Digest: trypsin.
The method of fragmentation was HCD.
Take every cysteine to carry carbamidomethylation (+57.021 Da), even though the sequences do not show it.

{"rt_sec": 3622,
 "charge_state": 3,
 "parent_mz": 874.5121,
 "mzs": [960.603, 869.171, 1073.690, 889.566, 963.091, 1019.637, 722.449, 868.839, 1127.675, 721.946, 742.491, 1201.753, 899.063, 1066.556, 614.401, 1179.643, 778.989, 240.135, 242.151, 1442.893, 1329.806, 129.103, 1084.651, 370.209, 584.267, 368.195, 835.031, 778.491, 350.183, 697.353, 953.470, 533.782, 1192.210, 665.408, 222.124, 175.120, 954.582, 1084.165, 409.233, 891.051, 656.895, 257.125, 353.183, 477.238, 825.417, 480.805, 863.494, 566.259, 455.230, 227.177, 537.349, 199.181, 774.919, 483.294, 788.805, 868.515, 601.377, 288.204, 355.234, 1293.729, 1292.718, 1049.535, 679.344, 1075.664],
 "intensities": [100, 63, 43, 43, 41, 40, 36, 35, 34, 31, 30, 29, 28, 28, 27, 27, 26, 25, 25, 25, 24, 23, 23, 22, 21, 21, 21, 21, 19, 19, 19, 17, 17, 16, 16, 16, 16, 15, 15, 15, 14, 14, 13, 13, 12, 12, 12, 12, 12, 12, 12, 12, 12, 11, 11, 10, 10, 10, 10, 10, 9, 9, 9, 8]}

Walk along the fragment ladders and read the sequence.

At charge 3+, a precursor m/z of 874.5121 gives a neutral mass of 2620.514 Da.

y fragments, read from the C-terminus, starting with one water and one proton (19.018):
y1 175.120: +156.102 = R
y2 288.204: +113.084 = L/I
y? 614.401: +326.197 = a stretch that the mass alone does not identify
y? 742.491: +128.090 = K
y? 889.566: +147.075 = F
y? 960.603: +71.037 = A
y? 1073.690: +113.087 = L/I
y? 1201.753: +128.063 = Q
y? 1329.806: +128.053 = Q
y? 1442.893: +113.087 = L/I
From: last y ion; to: whole peptide (MH+); difference: 1178.63 = a stretch that the mass alone does not identify

b series read N-terminus first; origin at a proton (1.007):
b? 240.135: +239.128 = a stretch that the mass alone does not identify
b? 368.195: +128.060 = Q
b? 455.230: +87.035 = S
b? 584.267: +129.037 = E
b? 697.353: +113.086 = L/I
b? 825.417: +128.064 = Q
b? 953.470: +128.053 = Q
b? 1066.556: +113.086 = L/I
b? 1179.643: +113.087 = L/I
b? 1292.718: +113.075 = L/I

So far the sequence reads [239.128 Da]QSELQQLLLQQLAFK[326.197 Da]LR, with masses in place of the unread parts. Read L as L or I.

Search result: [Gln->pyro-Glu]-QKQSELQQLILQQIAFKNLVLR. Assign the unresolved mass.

Gap 239.128 -> [Gln->pyro-Glu]-QK (239.127)
Gap 326.197 -> NLV (326.195)
The whole peptide comes to 2620.506 Da, against 2620.514 measured.

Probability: 99%
What each peak is:
m/z 175.120: y1
m/z 199.181: int LI-CO
m/z 222.124: b2-H2O
m/z 227.177: int LI
m/z 240.135: b2
m/z 242.151: int LQ
m/z 257.125: int QQ
m/z 288.204: y2
m/z 350.183: b3-H2O
m/z 355.234: int QLI
m/z 368.195: b3
m/z 370.209: int LQQ
m/z 455.230: b4
m/z 477.238: b8^2
m/z 480.805: y8^2
m/z 483.294: int LQQL
m/z 533.782: b9^2
m/z 537.349: y9^2
m/z 566.259: b5-H2O
m/z 584.267: b5
m/z 601.377: y10^2
m/z 614.401: y5
m/z 656.895: y11-NH3^2
m/z 665.408: y11^2
m/z 679.344: b6-H2O
m/z 697.353: b6
m/z 721.946: y12^2
m/z 722.449: y12^2 iso1
m/z 742.491: y6
m/z 774.919: b13^2
m/z 778.491: y13^2
m/z 778.989: y13^2 iso1
m/z 825.417: b7
m/z 835.031: y14^2
m/z 868.515: parent-H2O^3
m/z 868.839: parent-NH3^3
m/z 869.171: parent-NH3^3 iso1
m/z 889.566: y7
m/z 899.063: y15^2
m/z 953.470: b8
m/z 954.582: y16-NH3^2
m/z 960.603: y8
m/z 963.091: y16^2
m/z 1019.637: y17^2
m/z 1049.535: b9-NH3
m/z 1066.556: b9
m/z 1073.690: y9
m/z 1084.165: y18^2
m/z 1127.675: y19^2
m/z 1179.643: b10
m/z 1201.753: y10
m/z 1292.718: b11
m/z 1293.729: b11 iso1
m/z 1329.806: y11
m/z 1442.893: y12